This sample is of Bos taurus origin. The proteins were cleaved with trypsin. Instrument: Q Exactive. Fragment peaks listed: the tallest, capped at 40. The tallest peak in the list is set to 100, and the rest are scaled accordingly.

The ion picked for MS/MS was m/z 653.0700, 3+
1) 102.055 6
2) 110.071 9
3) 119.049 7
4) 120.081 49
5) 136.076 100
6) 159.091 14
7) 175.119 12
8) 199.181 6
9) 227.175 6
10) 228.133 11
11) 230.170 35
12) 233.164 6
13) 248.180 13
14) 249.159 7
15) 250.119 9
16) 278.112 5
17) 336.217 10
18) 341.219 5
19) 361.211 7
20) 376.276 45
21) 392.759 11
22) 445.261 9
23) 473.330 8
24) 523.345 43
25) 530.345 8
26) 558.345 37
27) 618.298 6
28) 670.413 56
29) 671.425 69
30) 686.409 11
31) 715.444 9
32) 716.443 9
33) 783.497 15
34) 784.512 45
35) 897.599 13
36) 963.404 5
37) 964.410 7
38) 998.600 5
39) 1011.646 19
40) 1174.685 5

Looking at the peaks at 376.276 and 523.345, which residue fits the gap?
Observed 147.069, residue mass 147.068, matched to phenylalanine (F).

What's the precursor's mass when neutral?
1956.188 Da; that is (m/z − 1.00728) times 3.

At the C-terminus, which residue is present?
The residue is lysine (K).

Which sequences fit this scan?
(tmt)-TNLILLNYIFFK(tmt)
Probability: 0.99

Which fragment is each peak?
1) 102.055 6 unknown
2) 110.071 9 unknown
3) 119.049 7 unknown
4) 120.081 49 imm F
5) 136.076 100 imm Y
6) 159.091 14 unknown
7) 175.119 12 unknown
8) 199.181 6 int(LI-CO)
9) 227.175 6 int(LI)
10) 228.133 11 int(NL)
11) 230.170 35 whole tag
12) 233.164 6 unknown
13) 248.180 13 unknown
14) 249.159 7 unknown
15) 250.119 9 int(NY-CO)
16) 278.112 5 int(NY)
17) 336.217 10 unknown
18) 341.219 5 int(NLI)
19) 361.211 7 unknown
20) 376.276 45 y1
21) 392.759 11 unknown
22) 445.261 9 b2
23) 473.330 8 unknown
24) 523.345 43 y2
25) 530.345 8 a3
26) 558.345 37 b3
27) 618.298 6 unknown
28) 670.413 56 y3
29) 671.425 69 b4
30) 686.409 11 unknown
31) 715.444 9 unknown
32) 716.443 9 unknown
33) 783.497 15 y4
34) 784.512 45 b5
35) 897.599 13 b6
36) 963.404 5 unknown
37) 964.410 7 unknown
38) 998.600 5 unknown
39) 1011.646 19 b7
40) 1174.685 5 unknown

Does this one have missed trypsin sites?
Missed cleavages: none.